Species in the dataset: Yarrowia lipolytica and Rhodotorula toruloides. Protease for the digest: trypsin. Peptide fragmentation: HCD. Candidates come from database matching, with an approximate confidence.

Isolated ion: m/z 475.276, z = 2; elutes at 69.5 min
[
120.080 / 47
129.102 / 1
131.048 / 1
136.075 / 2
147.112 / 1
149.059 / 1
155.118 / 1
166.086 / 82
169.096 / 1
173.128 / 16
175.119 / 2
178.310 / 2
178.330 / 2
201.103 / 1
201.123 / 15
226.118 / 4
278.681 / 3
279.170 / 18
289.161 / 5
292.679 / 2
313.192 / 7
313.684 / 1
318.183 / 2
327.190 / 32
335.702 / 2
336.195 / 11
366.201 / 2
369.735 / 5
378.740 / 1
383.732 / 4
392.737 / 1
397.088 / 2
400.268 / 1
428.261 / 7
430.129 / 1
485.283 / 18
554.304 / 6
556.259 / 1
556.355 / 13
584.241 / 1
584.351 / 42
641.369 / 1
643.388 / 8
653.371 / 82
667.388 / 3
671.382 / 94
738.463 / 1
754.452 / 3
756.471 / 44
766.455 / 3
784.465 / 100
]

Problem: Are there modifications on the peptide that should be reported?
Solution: None to report.

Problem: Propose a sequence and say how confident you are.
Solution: RTGLGVSLF
Chance of being right: 0.98
Not ruled out: none

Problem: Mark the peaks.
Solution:
166.086  y1+ +F
279.170  y2+ +L
366.201  y3+ +S
428.261  b4+
485.283  b5+ +G
584.351  b6+ +V
292.679  b6++
671.382  b7+ +S
336.195  b7++
784.465  b8+ +L
392.737  b8++
653.371  b7-H2O+
327.190  b7-H2O++
766.455  b8-H2O+
383.732  b8-H2O++
400.268  a4+
556.355  a6+
643.388  a7+
756.471  a8+
173.128  int. SL-CO
201.123  int. SL
120.080  imm F